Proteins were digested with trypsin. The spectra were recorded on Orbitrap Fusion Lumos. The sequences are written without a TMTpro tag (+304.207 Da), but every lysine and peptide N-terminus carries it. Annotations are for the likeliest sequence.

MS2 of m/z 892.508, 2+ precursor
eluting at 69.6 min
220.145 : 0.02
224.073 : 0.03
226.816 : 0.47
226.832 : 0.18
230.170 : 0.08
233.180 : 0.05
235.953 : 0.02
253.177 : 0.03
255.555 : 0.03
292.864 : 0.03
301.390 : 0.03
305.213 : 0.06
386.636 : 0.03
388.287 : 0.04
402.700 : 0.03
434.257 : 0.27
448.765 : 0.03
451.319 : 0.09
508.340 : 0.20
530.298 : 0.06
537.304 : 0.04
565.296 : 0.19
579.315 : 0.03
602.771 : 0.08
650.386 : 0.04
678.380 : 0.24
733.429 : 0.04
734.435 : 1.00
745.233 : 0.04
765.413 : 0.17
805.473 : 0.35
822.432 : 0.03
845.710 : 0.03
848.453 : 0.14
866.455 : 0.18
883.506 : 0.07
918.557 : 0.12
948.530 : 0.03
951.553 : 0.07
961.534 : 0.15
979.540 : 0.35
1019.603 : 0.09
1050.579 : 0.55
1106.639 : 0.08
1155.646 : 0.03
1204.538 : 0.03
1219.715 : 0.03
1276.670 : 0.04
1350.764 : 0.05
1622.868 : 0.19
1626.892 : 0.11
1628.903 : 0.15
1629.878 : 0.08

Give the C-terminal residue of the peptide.
K (lysine).

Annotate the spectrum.
305.213: cleaved tag, 434.257: b1, 451.319: y1, 508.340: y2, 537.304: a2, 565.296: b2, 650.386: a3, 678.380: b3, 734.435: y4, 765.413: b4, 805.473: y5, 848.453: b5-H2O, 866.455: b5, 883.506: parent-H2O++, 918.557: y6, 951.553: a6, 961.534: b6-H2O, 979.540: b6, 1019.603: y7, 1050.579: b7, 1106.639: y8, 1219.715: y9, 1276.670: b9, 1350.764: y10

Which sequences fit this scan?
* EMLSTLAPEGK (prob. 0.99)